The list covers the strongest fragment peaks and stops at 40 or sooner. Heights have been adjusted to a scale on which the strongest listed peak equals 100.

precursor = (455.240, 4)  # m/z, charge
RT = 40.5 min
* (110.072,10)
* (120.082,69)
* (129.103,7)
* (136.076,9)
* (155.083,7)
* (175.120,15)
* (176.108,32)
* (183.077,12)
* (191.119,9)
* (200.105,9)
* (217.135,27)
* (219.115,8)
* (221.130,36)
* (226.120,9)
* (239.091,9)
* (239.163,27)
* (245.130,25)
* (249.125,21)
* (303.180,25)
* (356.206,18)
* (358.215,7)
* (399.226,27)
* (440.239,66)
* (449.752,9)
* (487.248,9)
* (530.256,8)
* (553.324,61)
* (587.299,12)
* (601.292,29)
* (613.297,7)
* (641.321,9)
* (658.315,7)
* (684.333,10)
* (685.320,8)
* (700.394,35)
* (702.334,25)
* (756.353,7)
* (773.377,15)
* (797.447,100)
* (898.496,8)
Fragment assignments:
- 110.072: imm. H
- 120.082: imm. F
- 175.120: y1
- 183.077: b2-NH3
- 191.119: internal AF-CO
- 200.105: b2
- 217.135: internal PF-CO
- 219.115: internal AF
- 221.130: internal FT-CO
- 245.130: internal PF
- 249.125: internal FT
- 303.180: y2
- 356.206: b3
- 358.215: internal PFL
- 399.226: y6++
- 440.239: y3
- 449.752: y7++
- 487.248: b4
- 530.256: internal QRMN
- 553.324: y4
- 601.292: b5
- 684.333: b6-H2O
- 685.320: b6-NH3
- 700.394: y5
- 702.334: b6
- 756.353: b7-NH3
- 773.377: b7
- 797.447: y6
- 898.496: y7
Putative peptide: AQRMNTAFTPFLHQR, probability 99%
Modifications: none
Elemental formula: C80H124N26O21S
Explained intensity: 84%
Bonds covered: 13 of 14
Organism: Homo sapiens
Precursor neutral mass: 1816.931 Da
Order not shown by the fragments: A1-Q2

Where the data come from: Biological source: Homo sapiens. The enzyme used for digestion was trypsin. Precursor fragmentation: HCD.